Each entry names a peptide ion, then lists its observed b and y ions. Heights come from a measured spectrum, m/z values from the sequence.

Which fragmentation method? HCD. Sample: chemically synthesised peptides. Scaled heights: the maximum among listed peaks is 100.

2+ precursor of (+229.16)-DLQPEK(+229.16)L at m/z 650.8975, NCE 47
345.197;100 b_1
458.281;34 b_2
489.360;14 y_2
585.350;1 b_6 2+
586.340;27 b_3
618.402;4 y_3
683.393;1 b_4
715.455;21 y_4
812.435;2 b_5
843.514;1 y_5
956.598;1 y_6

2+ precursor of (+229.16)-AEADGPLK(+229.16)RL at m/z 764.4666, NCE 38
288.203;3 y_2
301.207;16 b_1
430.250;22 b_2
456.813;78 y_6 2+
501.287;8 b_3
514.327;2 y_7 2+
549.845;7 y_8 2+
616.314;100 b_4
620.869;5 b_8 2+
645.461;2 y_3
673.335;4 b_5
698.919;17 b_9 2+
855.598;3 y_5
883.472;2 b_7
912.619;98 y_6
1027.646;4 y_7
1098.683;9 y_8
1227.726;7 y_9
1240.730;2 b_8

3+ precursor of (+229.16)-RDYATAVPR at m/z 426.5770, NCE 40
136.589;2 y_2 2+
175.119;89 y_1
193.639;35 b_1 2+
251.153;100 b_2 2+
272.172;89 y_2
332.684;12 b_3 2+
368.203;13 b_4 2+
371.240;29 y_3
386.271;6 b_1
418.727;55 b_5 2+
442.277;68 y_4
454.245;43 b_6 2+
501.298;7 b_2
503.780;5 b_7 2+
543.325;56 y_5
614.362;24 y_6
664.362;6 b_3
735.399;6 b_4
777.425;22 y_7
836.446;15 b_5
892.452;12 y_8
907.484;20 b_6

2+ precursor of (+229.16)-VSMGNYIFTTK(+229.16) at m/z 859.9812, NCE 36
329.239;56 b_1
376.276;100 y_1
416.271;35 b_2
477.323;34 y_2
547.311;20 b_3
578.371;36 y_3
604.333;17 b_4
718.376;38 b_5
725.440;52 y_4
838.524;33 y_5
881.439;43 b_6
994.523;32 b_7
1001.587;8 y_6
1141.591;13 b_8
1172.651;14 y_8
1390.724;15 y_10

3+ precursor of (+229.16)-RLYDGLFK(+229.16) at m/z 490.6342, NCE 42
193.639;29 b_1 2+
250.181;5 b_2 2+
262.176;3 y_2 2+
331.713;11 b_3 2+
376.276;93 y_1
386.271;12 b_1
389.226;100 b_4 2+
417.737;29 b_5 2+
474.279;10 b_6 2+
499.355;4 b_2
523.344;95 y_2
547.813;3 b_7 2+
636.428;8 y_3
662.419;6 b_3
693.450;32 y_4
777.446;26 b_4
808.477;7 y_5
834.467;17 b_5
947.551;7 b_6
971.540;2 y_6
1084.624;2 y_7
1094.620;3 b_7

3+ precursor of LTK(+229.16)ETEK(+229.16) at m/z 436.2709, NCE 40
215.139;15 b_2
376.276;100 y_1
505.318;78 y_2
546.837;24 y_5 2+
572.397;8 b_3
597.361;24 y_6 2+
606.366;41 y_3
735.409;18 y_4

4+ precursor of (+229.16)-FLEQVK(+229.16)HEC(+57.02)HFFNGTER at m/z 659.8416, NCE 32
175.119;51 y_1
304.162;5 y_2
377.239;23 b_1
405.209;2 y_3
447.608;19 b_7 3+
462.231;22 y_4
490.323;22 b_2
490.622;30 b_8 3+
504.238;11 y_8 2+
543.966;29 b_9 3+
576.274;40 y_5
584.254;4 y_9 2+
589.652;30 b_10 3+
602.379;96 b_6 2+
619.365;40 b_3
638.675;15 b_11 3+
670.908;34 b_7 2+
717.304;3 y_11 2+
723.342;100 y_6
725.712;4 b_13 3+
735.429;43 b_8 2+
747.424;39 b_4
815.445;36 b_9 2+
821.416;3 b_16 3+
846.492;20 b_5
870.410;87 y_7
883.974;6 b_10 2+
895.933;7 y_12 2+
945.468;4 y_13 2+
1007.469;23 y_8
1167.500;19 y_9
1296.543;11 y_10
1433.602;7 y_11

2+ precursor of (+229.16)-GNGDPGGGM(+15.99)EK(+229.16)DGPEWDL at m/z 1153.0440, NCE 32
287.192;2 b_1
401.235;3 b_2
458.256;2 b_3
573.283;100 b_4
659.304;1 y_5
716.325;5 y_6
727.357;2 b_6
737.872;3 b_11 2+
784.379;2 b_7
795.385;28 b_12 2+
823.896;2 b_13 2+
866.906;1 y_14 2+
936.944;7 b_15 2+
1029.983;4 b_16 2+
1087.497;11 b_17 2+
1117.478;1 b_10
1188.610;3 y_8
1589.763;1 b_12
1732.805;5 y_14

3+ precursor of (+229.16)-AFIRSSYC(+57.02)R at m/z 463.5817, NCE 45
175.119;100 y_1
293.126;2 y_4 2+
301.207;88 b_1
335.150;14 y_2
359.234;15 b_4 2+
402.750;3 b_5 2+
414.693;1 y_6 2+
446.266;7 b_6 2+
448.276;74 b_2
471.235;2 y_7 2+
498.213;10 y_3
527.798;1 b_7 2+
544.769;3 y_8 2+
561.360;13 b_3
585.245;16 y_4
607.813;2 b_8 2+
672.277;33 y_5